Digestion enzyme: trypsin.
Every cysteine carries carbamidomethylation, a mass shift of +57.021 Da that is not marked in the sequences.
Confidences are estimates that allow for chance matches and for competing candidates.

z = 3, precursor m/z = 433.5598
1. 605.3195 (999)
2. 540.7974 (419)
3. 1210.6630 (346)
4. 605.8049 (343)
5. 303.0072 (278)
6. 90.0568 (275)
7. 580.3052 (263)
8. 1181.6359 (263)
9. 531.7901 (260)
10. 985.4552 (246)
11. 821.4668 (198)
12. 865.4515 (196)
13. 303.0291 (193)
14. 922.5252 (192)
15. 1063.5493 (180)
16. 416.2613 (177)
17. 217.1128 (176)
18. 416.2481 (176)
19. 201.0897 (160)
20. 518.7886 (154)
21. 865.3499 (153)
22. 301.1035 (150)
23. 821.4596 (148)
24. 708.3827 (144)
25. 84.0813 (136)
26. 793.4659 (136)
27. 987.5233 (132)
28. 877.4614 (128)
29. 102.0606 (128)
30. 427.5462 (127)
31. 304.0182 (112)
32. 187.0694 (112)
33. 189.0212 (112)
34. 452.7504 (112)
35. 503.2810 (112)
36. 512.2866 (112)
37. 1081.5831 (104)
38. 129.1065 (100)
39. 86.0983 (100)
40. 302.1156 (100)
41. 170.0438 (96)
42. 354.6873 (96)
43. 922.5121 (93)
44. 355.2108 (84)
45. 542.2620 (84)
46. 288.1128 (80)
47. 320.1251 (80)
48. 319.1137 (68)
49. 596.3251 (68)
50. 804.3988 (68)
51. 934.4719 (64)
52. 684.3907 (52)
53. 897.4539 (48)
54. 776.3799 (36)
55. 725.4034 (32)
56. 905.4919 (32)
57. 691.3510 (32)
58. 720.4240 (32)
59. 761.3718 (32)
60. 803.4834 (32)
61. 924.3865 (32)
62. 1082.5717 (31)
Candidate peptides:
  KGVSAHQITTGEA | 0.99
Precursor mass error: -3.9 ppm; Intensity explained: 40%; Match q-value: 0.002; From protein: Hydrogenase/urease maturation factor HypB (hypB, O25560); Protein's organism: Helicobacter pylori
Fragment ions: 605.32 b12++ | 540.80 b11++ | 90.06 y1 | 531.79 b11-H2O++ | 1063.55 b11-NH3 | 201.09 y2-H2O | 821.46 b8 | 708.38 b7 | 84.08 immonium K-NH3 | 793.47 a8 | 187.07 int(GE) | 452.75 b9-H2O++ | 503.28 b10-H2O++ | 512.29 b10++ | 86.10 immonium L/I | 354.69 b7++ | 922.51 b9 | 596.33 b12-H2O++ | 905.49 b9-NH3 | 691.35 b7-NH3